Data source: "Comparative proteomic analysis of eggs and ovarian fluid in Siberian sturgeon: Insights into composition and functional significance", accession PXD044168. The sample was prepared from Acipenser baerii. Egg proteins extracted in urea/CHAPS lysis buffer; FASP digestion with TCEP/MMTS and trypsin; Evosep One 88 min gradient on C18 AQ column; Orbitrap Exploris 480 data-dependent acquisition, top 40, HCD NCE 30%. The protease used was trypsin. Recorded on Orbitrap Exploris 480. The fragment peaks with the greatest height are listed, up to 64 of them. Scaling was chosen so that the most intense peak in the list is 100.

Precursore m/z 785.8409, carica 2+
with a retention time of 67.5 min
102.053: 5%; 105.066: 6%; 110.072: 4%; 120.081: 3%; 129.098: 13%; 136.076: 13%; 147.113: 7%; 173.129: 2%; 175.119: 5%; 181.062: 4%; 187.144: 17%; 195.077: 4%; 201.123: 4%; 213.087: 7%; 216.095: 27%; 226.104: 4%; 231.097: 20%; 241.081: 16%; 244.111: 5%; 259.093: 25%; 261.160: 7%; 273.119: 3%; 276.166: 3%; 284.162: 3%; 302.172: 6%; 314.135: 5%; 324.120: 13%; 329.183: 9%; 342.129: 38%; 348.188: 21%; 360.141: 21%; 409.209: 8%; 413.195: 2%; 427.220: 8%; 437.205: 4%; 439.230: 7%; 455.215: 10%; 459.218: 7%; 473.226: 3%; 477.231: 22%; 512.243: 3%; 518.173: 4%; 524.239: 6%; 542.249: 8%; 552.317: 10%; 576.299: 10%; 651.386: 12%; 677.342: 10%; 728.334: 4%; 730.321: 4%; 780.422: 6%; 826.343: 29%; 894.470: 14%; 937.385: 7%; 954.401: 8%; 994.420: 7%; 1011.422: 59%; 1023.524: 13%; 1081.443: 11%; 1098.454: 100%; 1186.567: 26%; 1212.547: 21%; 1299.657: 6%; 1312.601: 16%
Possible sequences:
* EETLSGQC(+45.99)TVESNK: 0.99
PTMs: methylthio (MMTS) blocking on C8
Bonds covered: 12 of 13
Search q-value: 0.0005
Precursor neutral mass: 1569.667 Da
Fragment annotation:
102.053: 5% [a1]; 105.066: 6% [none]; 110.072: 4% [none]; 120.081: 3% [none]; 129.098: 13% [none]; 136.076: 13% [none]; 147.113: 7% [y1]; 173.129: 2% [int LS-CO]; 175.119: 5% [none]; 181.062: 4% [none]; 187.144: 17% [none]; 195.077: 4% [none]; 201.123: 4% [int LS]; 213.087: 7% [none]; 216.095: 27% [none]; 226.104: 4% [none]; 231.097: 20% [a2]; 241.081: 16% [b2-H2O]; 244.111: 5% [none]; 259.093: 25% [b2]; 261.160: 7% [y2]; 273.119: 3% [int SGQ]; 276.166: 3% [none]; 284.162: 3% [int TLS-H2O]; 302.172: 6% [int TLS]; 314.135: 5% [none]; 324.120: 13% [none]; 329.183: 9% [none]; 342.129: 38% [b3-H2O]; 348.188: 21% [y3]; 360.141: 21% [b3]; 409.209: 8% [none]; 413.195: 2% [none]; 427.220: 8% [none]; 437.205: 4% [none]; 439.230: 7% [none]; 455.215: 10% [b4-H2O]; 459.218: 7% [y4-H2O]; 473.226: 3% [b4]; 477.231: 22% [y4]; 512.243: 3% [none]; 518.173: 4% [none]; 524.239: 6% [none]; 542.249: 8% [b5-H2O]; 552.317: 10% [none]; 576.299: 10% [y5]; 651.386: 12% [none]; 677.342: 10% [y6]; 728.334: 4% [none]; 730.321: 4% [none]; 780.422: 6% [none]; 826.343: 29% [y7]; 894.470: 14% [none]; 937.385: 7% [y8-NH3]; 954.401: 8% [y8]; 994.420: 7% [none]; 1011.422: 59% [y9]; 1023.524: 13% [none]; 1081.443: 11% [y10-NH3]; 1098.454: 100% [y10]; 1186.567: 26% [none]; 1212.547: 21% [none]; 1299.657: 6% [none]; 1312.601: 16% [y12]